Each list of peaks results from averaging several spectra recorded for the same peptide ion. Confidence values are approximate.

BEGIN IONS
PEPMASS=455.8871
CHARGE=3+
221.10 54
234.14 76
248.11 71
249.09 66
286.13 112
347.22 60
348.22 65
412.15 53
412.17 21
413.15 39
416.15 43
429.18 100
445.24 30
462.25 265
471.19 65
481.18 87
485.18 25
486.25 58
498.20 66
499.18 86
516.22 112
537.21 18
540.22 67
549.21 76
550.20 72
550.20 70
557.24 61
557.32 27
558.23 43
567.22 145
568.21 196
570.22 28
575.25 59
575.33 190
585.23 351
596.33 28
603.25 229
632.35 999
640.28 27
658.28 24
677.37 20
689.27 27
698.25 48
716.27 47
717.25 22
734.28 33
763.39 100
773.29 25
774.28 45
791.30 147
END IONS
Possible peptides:
1. QHYSSMGLDLSK	secure
Formula: C58H92N16O20S
Explained intensity: 71%
Backbone bonds with an ion: 8 of 11
Fragment ions:
y2 234.14
y3 347.22
y4 462.25
y5 575.33
y6 632.35
y7 763.39
b3 429.18
b4 516.22
b5 603.25
b6 734.28
b7 791.30
y5-H2O 557.32
b2-H2O 248.11
b2-NH3 249.09
b3-NH3 412.15
b4-H2O 498.20
b4-NH3 499.18
b5-H2O 585.23
b6-H2O 716.27
b6-NH3 717.25
b7-H2O 773.29
b7-NH3 774.28
b10-NH3++ 558.23
a5 575.25
int(GLD) 286.13

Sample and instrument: Sample source (organism): Zea mays. Fragmentation | CID.